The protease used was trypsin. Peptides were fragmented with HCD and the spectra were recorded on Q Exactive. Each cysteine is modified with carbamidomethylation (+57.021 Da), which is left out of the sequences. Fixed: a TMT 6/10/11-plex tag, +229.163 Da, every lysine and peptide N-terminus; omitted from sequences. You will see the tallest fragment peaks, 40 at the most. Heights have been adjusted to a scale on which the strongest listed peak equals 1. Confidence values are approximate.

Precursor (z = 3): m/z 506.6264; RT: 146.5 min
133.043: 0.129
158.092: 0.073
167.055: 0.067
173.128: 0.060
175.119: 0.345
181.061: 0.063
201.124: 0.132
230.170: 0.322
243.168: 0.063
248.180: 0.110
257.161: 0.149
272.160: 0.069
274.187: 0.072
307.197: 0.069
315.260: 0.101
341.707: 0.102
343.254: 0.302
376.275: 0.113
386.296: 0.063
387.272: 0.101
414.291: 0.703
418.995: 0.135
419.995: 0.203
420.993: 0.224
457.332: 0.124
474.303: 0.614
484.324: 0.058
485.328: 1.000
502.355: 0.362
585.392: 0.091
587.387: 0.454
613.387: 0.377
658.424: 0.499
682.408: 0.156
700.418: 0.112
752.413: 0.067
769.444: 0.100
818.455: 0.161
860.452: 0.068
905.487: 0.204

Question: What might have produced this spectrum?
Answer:
  LAAQSCALSLVR (prob. 99%)

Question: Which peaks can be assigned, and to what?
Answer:
- imm. C(cam), 133.043
- y1-NH3, 158.092
- internal LS-CO, 173.128
- y1, 175.119
- internal LS, 201.124
- cleaved tag, 230.170
- y2-NH3, 257.161
- internal ALS, 272.160
- y2, 274.187
- a1, 315.260
- b1, 343.254
- a2, 386.296
- y3, 387.272
- b2, 414.291
- a3, 457.332
- y4, 474.303
- b3, 485.328
- a4, 585.392
- y5, 587.387
- b4, 613.387
- y6, 658.424
- b5-H2O, 682.408
- b5, 700.418
- y7, 818.455
- b6, 860.452
- y8, 905.487